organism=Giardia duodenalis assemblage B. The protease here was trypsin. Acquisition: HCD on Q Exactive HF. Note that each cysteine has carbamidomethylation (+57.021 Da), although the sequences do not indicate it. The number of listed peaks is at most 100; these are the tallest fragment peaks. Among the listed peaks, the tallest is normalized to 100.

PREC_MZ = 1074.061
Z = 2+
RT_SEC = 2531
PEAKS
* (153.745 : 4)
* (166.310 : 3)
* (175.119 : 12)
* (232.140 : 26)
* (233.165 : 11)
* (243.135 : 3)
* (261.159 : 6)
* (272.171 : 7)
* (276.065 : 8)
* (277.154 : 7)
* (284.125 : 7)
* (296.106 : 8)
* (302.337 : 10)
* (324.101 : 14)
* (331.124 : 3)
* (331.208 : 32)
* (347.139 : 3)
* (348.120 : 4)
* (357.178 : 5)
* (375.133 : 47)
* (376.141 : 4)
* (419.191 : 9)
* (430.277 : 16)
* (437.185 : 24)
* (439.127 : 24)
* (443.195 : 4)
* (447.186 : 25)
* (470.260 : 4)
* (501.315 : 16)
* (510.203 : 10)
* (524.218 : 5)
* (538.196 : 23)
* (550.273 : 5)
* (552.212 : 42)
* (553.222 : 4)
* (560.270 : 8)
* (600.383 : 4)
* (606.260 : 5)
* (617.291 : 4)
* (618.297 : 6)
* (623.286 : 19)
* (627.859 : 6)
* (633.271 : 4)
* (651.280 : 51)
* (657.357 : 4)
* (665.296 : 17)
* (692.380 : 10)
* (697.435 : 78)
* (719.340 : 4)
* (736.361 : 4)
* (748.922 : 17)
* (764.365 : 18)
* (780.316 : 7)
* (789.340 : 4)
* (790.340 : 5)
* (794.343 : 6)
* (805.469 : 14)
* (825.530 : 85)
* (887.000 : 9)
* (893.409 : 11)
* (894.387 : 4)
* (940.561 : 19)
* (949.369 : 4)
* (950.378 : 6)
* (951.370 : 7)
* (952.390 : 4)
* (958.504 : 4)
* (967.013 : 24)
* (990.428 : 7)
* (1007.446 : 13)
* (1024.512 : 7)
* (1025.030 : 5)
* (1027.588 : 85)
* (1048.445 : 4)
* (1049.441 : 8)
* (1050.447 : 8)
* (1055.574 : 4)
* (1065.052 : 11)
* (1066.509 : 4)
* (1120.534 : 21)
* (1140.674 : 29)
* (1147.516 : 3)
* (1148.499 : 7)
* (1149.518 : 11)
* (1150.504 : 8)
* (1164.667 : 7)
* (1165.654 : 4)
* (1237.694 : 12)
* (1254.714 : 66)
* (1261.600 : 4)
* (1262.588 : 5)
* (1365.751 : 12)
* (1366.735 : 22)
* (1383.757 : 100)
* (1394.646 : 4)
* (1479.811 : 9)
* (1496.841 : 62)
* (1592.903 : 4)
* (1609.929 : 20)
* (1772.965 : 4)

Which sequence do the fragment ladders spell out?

Converting the precursor at m/z 1074.061 (2+) to neutral mass gives 2146.107 Da.

y ions: C-terminus first, starting mass water plus a proton (19.018):
y1 175.119: +156.101 = R
y2 232.140: +57.021 = G
y3 331.208: +99.068 = V
y4 430.277: +99.069 = V
y5 501.315: +71.038 = A
y6 600.383: +99.068 = V
y7 697.435: +97.052 = P
y8 825.530: +128.095 = K
y9 940.561: +115.031 = D
y10 1027.588: +87.027 = S
y11 1140.674: +113.086 = L/I
y12 1254.714: +114.040 = N
y13 1383.757: +129.043 = E
y14 1496.841: +113.084 = L/I
y15 1609.929: +113.088 = L/I
Spacing between the final y ion and MH+: 537.19 = unidentified residues

The b ions, taken from the N-terminus, build up from a proton (1.007):
b? 375.133: +374.126 = unidentified residues
b? 538.196: +163.063 = Y
b? 651.280: +113.084 = L/I
b? 764.365: +113.085 = L/I
b? 893.409: +129.044 = E
b? 1007.446: +114.037 = N
b? 1120.534: +113.088 = L/I

From these steps alone: [374.126]YLLENLSDKPVAVVGR. L stands for leucine or isoleucine, which have the same mass.

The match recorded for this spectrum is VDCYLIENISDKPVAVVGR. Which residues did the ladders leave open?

Gap 374.126 -> VDC(+57.02) (374.126)
The peptide's calculated mass is 2146.109 Da.

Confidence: confident
Fragment matches: 1383.757 (y13); 1027.588 (y10); 825.530 (y8); 697.435 (y7); 1254.714 (y12); 1496.841 (y14); 651.280 (b5); 375.133 (b3); 552.212 (int. DCYL); 331.208 (y3); 1140.674 (y11); 232.140 (y2); 439.127 (int. DCY); 967.013 (y17++); 437.185 (int. CYL); 538.196 (b4); 1366.735 (y13-NH3); 1120.534 (b9); 1609.929 (y15); 940.561 (y9); 623.286 (a5); 764.365 (b6); 748.922 (y14++); 501.315 (y5); 430.277 (y4); 324.101 (int. CY); 805.469 (y15++); 1007.446 (b8); 1237.694 (y12-NH3); 175.119 (y1); 1365.751 (y13-H2O); 893.409 (b7); 1065.052 (precursor-H2O++); 510.203 (a4); 692.380 (y13++); 887.000 (y16++); 1479.811 (y14-NH3); 296.106 (int. CY-CO); 276.065 (int. DC); 277.154 (int. YL); 990.428 (b8-NH3); 627.859 (y12++); 550.273 (int. CYLI); 357.178 (int. IEN); 958.504 (b17++); 633.271 (b5-H2O); 470.260 (int. LIEN); 600.383 (y6); 1592.903 (y15-NH3); 347.139 (a3); 243.135 (int. IE)